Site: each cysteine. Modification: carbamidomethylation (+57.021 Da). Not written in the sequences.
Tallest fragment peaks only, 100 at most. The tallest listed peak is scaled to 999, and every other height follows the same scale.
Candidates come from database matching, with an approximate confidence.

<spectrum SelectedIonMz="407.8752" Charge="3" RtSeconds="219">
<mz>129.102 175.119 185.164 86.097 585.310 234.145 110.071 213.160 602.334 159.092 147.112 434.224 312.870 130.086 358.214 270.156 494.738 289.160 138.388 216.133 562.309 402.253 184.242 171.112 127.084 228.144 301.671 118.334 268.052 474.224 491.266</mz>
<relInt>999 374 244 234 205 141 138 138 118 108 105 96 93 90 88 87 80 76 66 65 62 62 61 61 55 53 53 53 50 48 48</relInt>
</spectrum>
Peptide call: SKEEWKAESK (very strong)
Modified residues: none; Chemical formula: C53H84N14O19; Monoisotopic mass: 1220.6037 Da; Error: +0.0 ppm; Bond coverage: 5 of 9; Source protein: Large ribosomal subunit protein uL18 C-terminal eukaryotes domain-containing protein (ASPBRDRAFT_205847, A0A1L9UQ42); Location: 270-279; Taxon: Aspergillus brasiliensis; Measured neutral mass: 1220.604 Da; Order not shown by the fragments: S1-K2, W5-K6, A7-E8
Peaks accounted for: 129.102 y1-H2O, 130.086 y1-NH3, 147.112 y1, 159.092 immonium W, 216.133 b2, 234.145 y2, 434.224 y4, 474.224 b4, 494.738 b8++

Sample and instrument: The analysed material came from Aspergillus brasiliensis CBS 101740. Conditions of this sample: strain: CBS 101740; material: conidia; treatment: pulsed light; dose: 1.24 J/cm2. Proteolysis: trypsin. Instrument = Q Exactive HF.